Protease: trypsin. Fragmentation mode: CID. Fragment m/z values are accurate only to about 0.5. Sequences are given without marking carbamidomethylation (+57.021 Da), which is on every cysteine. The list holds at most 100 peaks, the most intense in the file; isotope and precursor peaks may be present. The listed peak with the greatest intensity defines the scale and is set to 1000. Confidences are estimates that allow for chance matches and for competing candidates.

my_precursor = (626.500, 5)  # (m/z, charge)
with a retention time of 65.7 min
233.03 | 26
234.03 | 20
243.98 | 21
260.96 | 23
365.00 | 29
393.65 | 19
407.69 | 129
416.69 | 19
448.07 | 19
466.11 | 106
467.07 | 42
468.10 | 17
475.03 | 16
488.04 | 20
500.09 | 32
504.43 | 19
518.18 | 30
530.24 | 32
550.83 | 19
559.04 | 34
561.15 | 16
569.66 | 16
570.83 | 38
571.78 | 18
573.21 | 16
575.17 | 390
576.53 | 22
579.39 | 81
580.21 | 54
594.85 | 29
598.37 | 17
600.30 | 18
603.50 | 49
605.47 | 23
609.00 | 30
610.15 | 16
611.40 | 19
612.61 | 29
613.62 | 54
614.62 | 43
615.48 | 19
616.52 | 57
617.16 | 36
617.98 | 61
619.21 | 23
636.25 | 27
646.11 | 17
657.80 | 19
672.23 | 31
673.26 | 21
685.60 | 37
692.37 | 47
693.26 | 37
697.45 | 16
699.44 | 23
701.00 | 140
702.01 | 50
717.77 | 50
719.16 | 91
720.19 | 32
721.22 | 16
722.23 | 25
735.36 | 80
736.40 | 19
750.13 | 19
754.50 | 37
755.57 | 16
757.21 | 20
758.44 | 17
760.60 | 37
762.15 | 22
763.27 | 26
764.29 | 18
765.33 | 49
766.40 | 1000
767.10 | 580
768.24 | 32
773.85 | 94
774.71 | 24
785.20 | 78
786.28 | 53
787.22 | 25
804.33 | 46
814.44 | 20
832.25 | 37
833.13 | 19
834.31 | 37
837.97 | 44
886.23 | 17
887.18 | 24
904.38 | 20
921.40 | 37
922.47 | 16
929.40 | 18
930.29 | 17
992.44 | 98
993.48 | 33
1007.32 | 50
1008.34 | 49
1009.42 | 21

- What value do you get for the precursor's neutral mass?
  M = (m/z − 1.00728) × 5 = 3127.464 Da.

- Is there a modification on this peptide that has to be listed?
  No, none.

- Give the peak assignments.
  y11 2+ 701.00, y19 3+ 766.40, b2 +ME 260.96, b6 719.16, y4-H2O 579.39, b6 isotope 720.19

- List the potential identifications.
  MEEPMTIPDKPNSEEEIVSFVEEHRR
Estimated confidence: firm, 99%
Runners-up: none in contention

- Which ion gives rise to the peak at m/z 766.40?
  m/z 766.40 = y19 3+; the last 19 residues (PDKPNSEEEIVSFVEEHRR), charge 3+.

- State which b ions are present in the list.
  b2 and b6.

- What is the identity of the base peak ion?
  The ion observed at m/z 766.40 is y19 3+. It represents the last 19 residues (PDKPNSEEEIVSFVEEHRR), charge 3+.